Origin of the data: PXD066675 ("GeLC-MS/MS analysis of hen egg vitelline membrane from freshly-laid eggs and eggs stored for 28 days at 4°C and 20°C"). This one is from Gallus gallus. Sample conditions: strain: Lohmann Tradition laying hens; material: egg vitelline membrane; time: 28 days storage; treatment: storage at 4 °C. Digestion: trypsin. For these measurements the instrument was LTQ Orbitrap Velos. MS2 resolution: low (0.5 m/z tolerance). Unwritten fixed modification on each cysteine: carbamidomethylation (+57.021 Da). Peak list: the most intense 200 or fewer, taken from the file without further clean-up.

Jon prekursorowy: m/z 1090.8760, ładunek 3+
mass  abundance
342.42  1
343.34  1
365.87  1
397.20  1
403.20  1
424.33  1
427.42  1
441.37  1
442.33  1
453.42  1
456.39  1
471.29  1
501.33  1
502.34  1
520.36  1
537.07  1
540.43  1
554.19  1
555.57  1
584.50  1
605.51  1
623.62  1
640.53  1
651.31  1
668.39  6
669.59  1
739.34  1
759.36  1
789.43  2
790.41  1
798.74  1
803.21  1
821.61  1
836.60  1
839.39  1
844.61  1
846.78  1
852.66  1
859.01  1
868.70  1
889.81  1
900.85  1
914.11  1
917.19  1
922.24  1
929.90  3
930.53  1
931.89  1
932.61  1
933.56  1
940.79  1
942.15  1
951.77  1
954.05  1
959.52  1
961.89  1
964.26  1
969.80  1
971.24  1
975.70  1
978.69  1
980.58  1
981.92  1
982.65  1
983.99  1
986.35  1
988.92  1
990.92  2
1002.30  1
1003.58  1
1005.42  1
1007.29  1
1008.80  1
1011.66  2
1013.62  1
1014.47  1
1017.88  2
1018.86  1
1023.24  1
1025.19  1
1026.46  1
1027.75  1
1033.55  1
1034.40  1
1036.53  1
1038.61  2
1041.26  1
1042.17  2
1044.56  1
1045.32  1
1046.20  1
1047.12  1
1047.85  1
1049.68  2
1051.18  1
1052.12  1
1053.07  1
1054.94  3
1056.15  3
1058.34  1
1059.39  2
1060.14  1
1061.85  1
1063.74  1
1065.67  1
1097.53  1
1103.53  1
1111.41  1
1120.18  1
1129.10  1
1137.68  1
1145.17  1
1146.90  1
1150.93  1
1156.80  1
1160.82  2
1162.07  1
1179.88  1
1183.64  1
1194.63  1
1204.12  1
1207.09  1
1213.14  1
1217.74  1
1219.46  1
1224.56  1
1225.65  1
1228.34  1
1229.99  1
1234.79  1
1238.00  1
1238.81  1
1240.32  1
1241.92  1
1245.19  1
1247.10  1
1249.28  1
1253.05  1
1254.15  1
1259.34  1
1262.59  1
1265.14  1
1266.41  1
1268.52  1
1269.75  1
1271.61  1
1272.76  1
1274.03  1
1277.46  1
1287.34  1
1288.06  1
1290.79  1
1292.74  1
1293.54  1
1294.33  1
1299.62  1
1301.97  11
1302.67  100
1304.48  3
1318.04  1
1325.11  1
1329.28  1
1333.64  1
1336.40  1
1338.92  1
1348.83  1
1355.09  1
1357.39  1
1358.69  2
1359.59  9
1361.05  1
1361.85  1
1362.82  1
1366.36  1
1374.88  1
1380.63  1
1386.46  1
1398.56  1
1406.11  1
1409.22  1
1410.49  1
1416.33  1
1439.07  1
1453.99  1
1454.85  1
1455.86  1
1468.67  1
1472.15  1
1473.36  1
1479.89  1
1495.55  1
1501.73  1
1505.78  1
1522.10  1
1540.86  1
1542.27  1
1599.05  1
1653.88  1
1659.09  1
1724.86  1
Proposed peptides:
* VVQDLIPWDAGTDSGVTYESPNKPTVPQEK 0.60
Precursor neutral mass: 3269.606 Da
Annotated peaks: y(24)^2 = 1301.97, b(6) = 668.39, y(25)^2 = 1358.69, a(9) = 1038.61